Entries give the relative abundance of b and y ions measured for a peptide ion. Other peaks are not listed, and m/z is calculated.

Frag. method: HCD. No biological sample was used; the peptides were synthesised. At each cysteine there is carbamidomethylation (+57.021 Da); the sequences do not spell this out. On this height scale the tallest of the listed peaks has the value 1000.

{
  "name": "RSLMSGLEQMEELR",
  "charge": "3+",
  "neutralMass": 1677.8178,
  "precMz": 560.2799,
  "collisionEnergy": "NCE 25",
  "masses": [175.119,288.203,316.663,339.168,357.224,373.205,403.197,417.246,437.726,467.719,488.265,501.755,546.288,567.276,575.297,632.318,677.329,745.403,805.387,874.445,934.430,1002.504],
  "heights": [175,155,37,99,49,137,107,239,138,33,137,61,615,48,130,1000,725,818,460,372,303,243],
  "assignment": ["y1","y2","b6^2","y5^2","b3","b7^2","y6^2","y3","b8^2","y7^2","b4","b9^2","y4","b10^2","b5","b6","y5","b7","y6","b8","y7","b9"]
}

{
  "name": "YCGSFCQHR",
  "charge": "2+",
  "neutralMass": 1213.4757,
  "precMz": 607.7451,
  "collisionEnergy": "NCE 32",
  "masses": [175.119,312.178,324.101,526.213,600.267,747.336,834.368,891.389,1051.420],
  "heights": [188,180,254,391,169,163,136,1000,243],
  "assignment": ["y1","y2","b2","y8^2","y4","y5","y6","y7","y8"]
}

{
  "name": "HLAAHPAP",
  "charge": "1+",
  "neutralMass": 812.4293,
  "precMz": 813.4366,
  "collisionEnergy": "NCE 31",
  "masses": [284.160,393.224,421.219,492.257,530.283,563.294,627.336,676.378,698.373],
  "heights": [51,83,200,38,1000,88,69,28,357],
  "assignment": ["y3","b4","y4","y5","b5","y6","b6","y7","b7"]
}

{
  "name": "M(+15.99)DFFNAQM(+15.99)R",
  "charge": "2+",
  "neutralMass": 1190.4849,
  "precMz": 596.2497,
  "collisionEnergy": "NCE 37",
  "masses": [175.119,263.070,318.150,322.154,410.138,450.213,521.250,557.206,635.293,782.361,929.430,1044.457],
  "heights": [304,1000,219,117,607,205,296,24,382,312,104,35],
  "assignment": ["y1","b2","y5^2","y2","b3","y3","y4","b4","y5","y6","y7","y8"]
}

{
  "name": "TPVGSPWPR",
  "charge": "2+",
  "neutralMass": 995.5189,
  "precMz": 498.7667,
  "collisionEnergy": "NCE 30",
  "masses": [175.119,199.108,272.172,278.156,298.176,321.672,355.198,399.716,442.230,448.243,458.251,555.304,642.336,699.357,725.362,798.426,895.478],
  "heights": [25,262,73,46,120,18,44,12,47,571,28,340,142,1000,6,530,69],
  "assignment": ["y1","b2","y2","y4^2","b3","y5^2","b4","y7^2","b5","y8^2","y3","y4","y5","y6","b7","y7","y8"]
}